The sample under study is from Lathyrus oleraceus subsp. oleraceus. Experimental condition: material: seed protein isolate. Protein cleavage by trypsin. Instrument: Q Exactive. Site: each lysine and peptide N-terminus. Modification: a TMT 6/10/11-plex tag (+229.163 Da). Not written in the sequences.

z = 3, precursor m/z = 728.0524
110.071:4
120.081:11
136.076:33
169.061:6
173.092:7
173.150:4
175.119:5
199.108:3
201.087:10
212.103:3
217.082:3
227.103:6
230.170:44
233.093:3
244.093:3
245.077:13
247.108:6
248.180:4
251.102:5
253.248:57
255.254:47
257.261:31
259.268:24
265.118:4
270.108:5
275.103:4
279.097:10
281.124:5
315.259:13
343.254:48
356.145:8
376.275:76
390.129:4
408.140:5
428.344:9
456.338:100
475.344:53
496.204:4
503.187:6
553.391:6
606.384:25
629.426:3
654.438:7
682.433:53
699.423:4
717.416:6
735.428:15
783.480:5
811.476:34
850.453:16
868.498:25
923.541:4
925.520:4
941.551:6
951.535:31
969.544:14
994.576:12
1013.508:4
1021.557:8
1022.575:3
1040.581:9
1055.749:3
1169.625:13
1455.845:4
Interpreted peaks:
- 136.076: imm Y
- 173.092: internal-TA
- 199.108: internal-PE-CO
- 201.087: internal-AE
- 217.082: internal-DE-CO
- 227.103: internal-PE
- 230.170: intact tag
- 245.077: internal-DE
- 251.102: internal-YD-CO
- 279.097: internal-YD
- 315.259: a1
- 343.254: b1
- 356.145: internal-PEE
- 376.275: y1
- 390.129: internal-EYD-H2O
- 408.140: internal-EYD
- 428.344: a2
- 456.338: b2
- 475.344: y2
- 553.391: b3
- 606.384: y3
- 654.438: a4
- 682.433: b4
- 717.416: y4-H2O
- 735.428: y4
- 783.480: a5
- 811.476: b5
- 850.453: y5
- 868.498: b6
- 941.551: a7
- 951.535: b7-H2O
- 969.544: b7
- 1013.508: y6
- 1022.575: b8-H2O
- 1040.581: b8
- 1169.625: b9
Candidate sequences:
#1 LLPEEGTAEYDEMVK (very high)
Modified residues: only the fixed ones
Molecular formula: C91[13C]8H158N18[15N]2O32S
Calculated monoisotopic mass: 2181.1281 Da
Intensity explained: 72%
Bond coverage: 14 of 14
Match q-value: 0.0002
Observed mass: 2181.135 Da
Stretches of unproven order: none